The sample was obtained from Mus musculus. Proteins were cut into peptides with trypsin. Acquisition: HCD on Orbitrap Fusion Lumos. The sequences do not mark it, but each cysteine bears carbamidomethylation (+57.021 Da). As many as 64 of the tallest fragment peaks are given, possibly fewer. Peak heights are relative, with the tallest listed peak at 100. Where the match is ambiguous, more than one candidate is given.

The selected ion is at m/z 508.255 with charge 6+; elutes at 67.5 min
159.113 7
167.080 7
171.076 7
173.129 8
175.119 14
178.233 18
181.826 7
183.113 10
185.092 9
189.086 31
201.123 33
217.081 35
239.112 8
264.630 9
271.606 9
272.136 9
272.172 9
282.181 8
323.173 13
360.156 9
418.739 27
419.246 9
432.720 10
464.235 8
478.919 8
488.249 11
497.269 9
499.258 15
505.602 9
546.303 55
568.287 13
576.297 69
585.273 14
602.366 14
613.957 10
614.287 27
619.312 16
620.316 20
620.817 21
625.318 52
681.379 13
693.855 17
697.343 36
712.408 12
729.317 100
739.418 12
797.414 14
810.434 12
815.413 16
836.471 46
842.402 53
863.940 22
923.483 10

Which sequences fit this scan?
DRINDDLISEFPDKFGSCVPHTTRPK
Chance of being right: 99%
Lower-ranked matches: nothing close

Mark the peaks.
- 173.129: int(IS-CO)
- 183.113: int(IS-H2O)
- 189.086: int(SE-CO)
- 201.123: int(IS)
- 217.081: int(SE)
- 239.112: int(HT)
- 272.136: b2
- 360.156: int(FPD)
- 418.739: y7^2
- 488.249: int(FPDK)
- 499.258: b4
- 505.602: y13^3
- 576.297: y15^3
- 602.366: y5
- 614.287: b5
- 620.316: y11^2
- 620.817: y11^2 M+1
- 625.318: y16^3
- 693.855: y12^2
- 697.343: y18^3
- 729.317: b6
- 739.418: y6
- 815.413: y14^2
- 836.471: y7
- 842.402: b7
- 863.940: y15^2